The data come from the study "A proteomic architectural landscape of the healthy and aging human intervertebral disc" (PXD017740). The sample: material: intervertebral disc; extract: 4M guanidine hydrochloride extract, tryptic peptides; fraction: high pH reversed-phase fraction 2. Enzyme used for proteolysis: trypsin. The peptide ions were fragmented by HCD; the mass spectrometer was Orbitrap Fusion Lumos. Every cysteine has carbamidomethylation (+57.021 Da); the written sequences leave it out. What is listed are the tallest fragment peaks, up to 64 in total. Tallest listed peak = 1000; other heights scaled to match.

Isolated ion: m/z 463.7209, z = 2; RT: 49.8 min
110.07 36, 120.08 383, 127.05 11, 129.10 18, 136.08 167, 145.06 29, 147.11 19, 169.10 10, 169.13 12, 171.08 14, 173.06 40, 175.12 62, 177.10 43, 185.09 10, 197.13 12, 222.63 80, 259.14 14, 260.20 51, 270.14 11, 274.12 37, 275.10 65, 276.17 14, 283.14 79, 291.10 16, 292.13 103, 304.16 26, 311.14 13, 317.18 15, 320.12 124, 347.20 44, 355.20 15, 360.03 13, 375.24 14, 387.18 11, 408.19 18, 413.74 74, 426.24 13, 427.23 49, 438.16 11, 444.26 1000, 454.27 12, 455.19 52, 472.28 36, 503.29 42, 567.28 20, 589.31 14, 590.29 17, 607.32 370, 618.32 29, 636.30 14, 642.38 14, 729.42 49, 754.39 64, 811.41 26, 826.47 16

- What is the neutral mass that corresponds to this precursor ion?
  That works out to 925.427 Da: (m/z − 1.00728) × 2.

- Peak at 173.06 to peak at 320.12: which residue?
  The gap is 147.06, which matches phenylalanine (F), residue mass 147.07.

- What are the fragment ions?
  y1 175.12
y2 276.17
y3 347.20
y4 444.26
y4²⁺ 222.63
y5 607.32
y5²⁺ 304.16
y6 754.39
y7 811.41
b2 173.06
b3 320.12
y2-NH3 259.14
y4-H2O 426.24
y4-NH3 427.23
y5-H2O 589.31
y5-NH3 590.29
a2 145.06
a3 292.13
internal PA 169.10
internal PAT 270.14
internal FY-CO 283.14
internal FY 311.14
Imm-F 120.08
Imm-Y 136.08

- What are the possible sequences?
  N[Deamidated]GFYPATR (prob. 99%)

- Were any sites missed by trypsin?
  Missed sites: 0.

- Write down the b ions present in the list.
  b2 and b3.

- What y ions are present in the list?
  y1, y2, y3, y4, y5, y6 and y7.

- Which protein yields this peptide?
  Complement factor H (CFH, P08603), residues 296 to 303.